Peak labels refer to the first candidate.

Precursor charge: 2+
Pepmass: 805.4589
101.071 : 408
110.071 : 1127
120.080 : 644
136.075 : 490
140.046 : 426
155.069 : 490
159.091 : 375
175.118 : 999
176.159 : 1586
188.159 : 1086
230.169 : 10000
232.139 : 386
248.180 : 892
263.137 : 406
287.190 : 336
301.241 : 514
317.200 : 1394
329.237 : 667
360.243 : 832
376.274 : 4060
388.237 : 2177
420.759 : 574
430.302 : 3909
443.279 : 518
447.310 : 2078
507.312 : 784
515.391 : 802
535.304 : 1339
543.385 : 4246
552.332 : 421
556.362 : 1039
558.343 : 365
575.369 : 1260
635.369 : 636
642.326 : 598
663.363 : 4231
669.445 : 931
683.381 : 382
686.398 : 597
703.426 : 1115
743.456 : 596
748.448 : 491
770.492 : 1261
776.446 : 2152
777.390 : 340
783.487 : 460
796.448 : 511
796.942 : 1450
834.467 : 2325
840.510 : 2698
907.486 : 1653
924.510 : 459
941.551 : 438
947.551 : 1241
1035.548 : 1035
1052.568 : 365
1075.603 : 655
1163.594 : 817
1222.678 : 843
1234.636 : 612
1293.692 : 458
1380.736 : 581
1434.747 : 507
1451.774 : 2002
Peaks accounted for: 376.274 y1 +K[TMT6plex], 447.310 y2 +A, 575.369 y3 +Q, 703.426 y4 +Q, 834.467 y5 +M, 947.551 y6 +I, 1075.603 y7 +Q, 1222.678 y8 +F, 317.200 b1 +[TMT6plex]-S, 388.237 b2 +A, 535.304 b3 +F, 663.363 b4 +Q, 776.446 b5 +I, 907.486 b6 +M, 1035.548 b7 +Q, 1163.594 b8 +Q, 1234.636 b9 +A, 558.343 y3-17, 686.398 y4-17, 360.243 a2, 507.312 a3, 635.369 a4, 748.448 a5, 796.448 precursor-18^2, 796.942 precursor-17^2, 101.071 immonium Q, 120.080 immonium F, 230.169 tag ion
Peptide: [TMT6plex]-SAFQIMQQAK[TMT6plex] - 99%
Mods: a TMT 6/10/11-plex tag on the N-terminus and a TMT 6/10/11-plex tag on K10; Elemental formula: C66[13C]8H122N16[15N]2O19S; Matched intensity: 58%; Backbone bonds with an ion: 9 of 9; Protein match: Uncharacterized protein (NEMVEDRAFT_v1g201502, A7RSL5); Residues: 175-184; Taxon: Nematostella vectensis; Observed mass: 1608.903 Da

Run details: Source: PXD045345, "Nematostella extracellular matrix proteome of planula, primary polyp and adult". Sample origin: Nematostella vectensis. Sample conditions: material: decellularized mesoglea (extracellular matrix). The digest was prepared with trypsin. The mass spectrometer used for acquisition was Q Exactive.